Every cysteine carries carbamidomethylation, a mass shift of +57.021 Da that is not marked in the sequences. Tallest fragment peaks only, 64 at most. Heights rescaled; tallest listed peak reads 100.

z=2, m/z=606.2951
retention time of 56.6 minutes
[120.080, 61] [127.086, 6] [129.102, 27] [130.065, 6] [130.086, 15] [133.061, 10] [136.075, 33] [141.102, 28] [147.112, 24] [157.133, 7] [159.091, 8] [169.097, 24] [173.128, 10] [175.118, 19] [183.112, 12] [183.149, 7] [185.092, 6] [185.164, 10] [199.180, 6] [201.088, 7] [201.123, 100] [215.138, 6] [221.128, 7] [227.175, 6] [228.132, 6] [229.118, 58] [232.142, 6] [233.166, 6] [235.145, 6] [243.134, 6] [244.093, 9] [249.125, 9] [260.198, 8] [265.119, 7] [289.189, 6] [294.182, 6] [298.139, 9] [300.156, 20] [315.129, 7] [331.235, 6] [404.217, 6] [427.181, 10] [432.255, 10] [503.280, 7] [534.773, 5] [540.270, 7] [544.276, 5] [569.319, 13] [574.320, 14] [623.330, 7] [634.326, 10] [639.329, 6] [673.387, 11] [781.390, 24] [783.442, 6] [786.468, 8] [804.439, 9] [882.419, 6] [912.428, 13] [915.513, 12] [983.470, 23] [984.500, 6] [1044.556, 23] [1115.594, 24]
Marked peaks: 147.112 [y(1)] | 289.189 [y(3)] | 404.217 [y(4)] | 503.280 [y(5)] | 634.326 [y(6)] | 781.390 [y(7)] | 912.428 [y(8)] | 983.470 [y(9)] | 229.118 [b(2)] | 300.156 [b(3)] | 129.102 [y(1)-H2O] | 130.086 [y(1)-NH3] | 540.270 [y(10)-NH3++] | 201.123 [a(2)] | 120.080 [imm F]
Hits:
1. DIAMFMVDAAK	near certain, 99%
Mods: none
Mass error: +2.5 ppm
Cleavages seen: 8 of 10
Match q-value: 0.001
Order not shown by the fragments: D1-I2

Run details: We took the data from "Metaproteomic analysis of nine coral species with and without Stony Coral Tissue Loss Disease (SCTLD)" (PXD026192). Sample conditions: organism: Dichocoenia stokesii; material: coral nubbin (tissue with skeleton). The enzyme used for digestion was trypsin. Acquisition was done on Orbitrap Fusion Lumos.